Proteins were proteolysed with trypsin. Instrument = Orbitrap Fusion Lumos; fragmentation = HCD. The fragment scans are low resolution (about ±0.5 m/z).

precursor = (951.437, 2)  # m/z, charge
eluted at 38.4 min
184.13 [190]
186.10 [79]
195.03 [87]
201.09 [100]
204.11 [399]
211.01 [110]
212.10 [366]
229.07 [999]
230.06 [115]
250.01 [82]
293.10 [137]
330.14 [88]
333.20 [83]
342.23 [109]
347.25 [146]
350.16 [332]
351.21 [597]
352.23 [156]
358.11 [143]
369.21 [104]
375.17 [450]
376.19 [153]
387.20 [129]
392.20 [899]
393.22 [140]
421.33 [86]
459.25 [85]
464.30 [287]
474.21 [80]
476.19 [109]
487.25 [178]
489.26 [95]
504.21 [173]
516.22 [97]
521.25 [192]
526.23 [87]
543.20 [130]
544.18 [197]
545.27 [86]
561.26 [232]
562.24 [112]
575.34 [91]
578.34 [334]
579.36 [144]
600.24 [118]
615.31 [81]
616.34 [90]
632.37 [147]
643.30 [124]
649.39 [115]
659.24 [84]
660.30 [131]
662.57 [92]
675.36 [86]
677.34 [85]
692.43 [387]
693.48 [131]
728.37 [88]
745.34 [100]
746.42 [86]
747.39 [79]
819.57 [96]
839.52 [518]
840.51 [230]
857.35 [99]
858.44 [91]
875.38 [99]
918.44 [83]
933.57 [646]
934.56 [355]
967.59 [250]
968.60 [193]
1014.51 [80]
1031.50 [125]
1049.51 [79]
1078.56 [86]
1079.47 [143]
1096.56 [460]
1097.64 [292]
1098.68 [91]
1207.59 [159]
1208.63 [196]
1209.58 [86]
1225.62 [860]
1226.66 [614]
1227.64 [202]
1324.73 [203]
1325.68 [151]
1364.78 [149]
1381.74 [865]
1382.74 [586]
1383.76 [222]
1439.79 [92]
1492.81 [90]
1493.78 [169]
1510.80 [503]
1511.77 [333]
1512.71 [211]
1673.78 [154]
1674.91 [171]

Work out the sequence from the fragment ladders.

The uncharged mass of the precursor at m/z 951.437 (2+) is 1900.859 Da.

y ions: C-terminus first, starting mass water plus a proton (19.018):
y2 204.11: +185.09 = possibly A + N, or G + K/Q
y3 351.21: +147.10 = F
y4 464.30: +113.09 = L/I
y5 578.34: +114.04 = N
y6 692.43: +114.09 = N
y7 839.52: +147.09 = F
y8 967.59: +128.07 = K/Q
y9 1096.56: +128.97 = E
y10 1225.62: +129.06 = E
y11 1324.73: +99.11 = V
y12 1381.74: +57.01 = G
y13 1510.80: +129.06 = E
y14 1673.78: +162.98 = Y
Delta (MH+ - last y): 228.09 = possibly D + L/I, or E + V, or M + P, or N + N

From the N-terminus, the b series, with one proton (1.007) as its origin:
b2 229.07: +228.06 = possibly D + L/I, or E + V, or M + P, or N + N
b3 392.20: +163.13 = Y
b4 521.25: +129.05 = E
b? 677.34: +156.09 = possibly R, or G + V

Reading, N- to C-terminus: <gap 228.06>YEGVEE(K/Q)FNNLF<gap 185.09> (unresolved stretches are given as masses). Leu and Ile weigh the same, so both are written L.

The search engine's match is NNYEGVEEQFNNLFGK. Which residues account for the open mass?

- NN: calculated 228.086, observed 228.06
- GK: calculated 185.116, observed 185.09
The whole peptide comes to 1900.859 Da, against 1900.859 measured.

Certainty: confident, 99%
Fragment ions:
204.11 y2 +GK
351.21 y3 +F
464.30 y4 +L
578.34 y5 +N
692.43 y6 +N
839.52 y7 +F
967.59 y8 +Q
1096.56 y9 +E
1225.62 y10 +E
1324.73 y11 +V
1381.74 y12 +G
1510.80 y13 +E
1673.78 y14 +Y
229.07 b2 +NN
392.20 b3 +Y
521.25 b4 +E
677.34 b6 +GV
186.10 y2-H2O
333.20 y3-H2O
675.36 y6-NH3
1078.56 y9-H2O
1207.59 y10-H2O
1208.63 y10-NH3
1493.78 y13-NH3
212.10 b2-NH3
375.17 b3-NH3
504.21 b4-NH3
561.26 b5-NH3
659.24 b6-H2O
660.30 b6-NH3
918.44 b8-NH3
201.09 a2
649.39 a6
352.23 y3 isotope
376.19 b3-NH3 isotope
393.22 b3 isotope
562.24 b5-NH3 isotope
579.36 y5 isotope
693.48 y6 isotope
840.51 y7 isotope
968.60 y8 isotope
1097.64 y9 isotope
1209.58 y10-NH3 isotope
1226.66 y10 isotope
1325.68 y11 isotope
1382.74 y12 isotope
1511.77 y13 isotope
1674.91 y14 isotope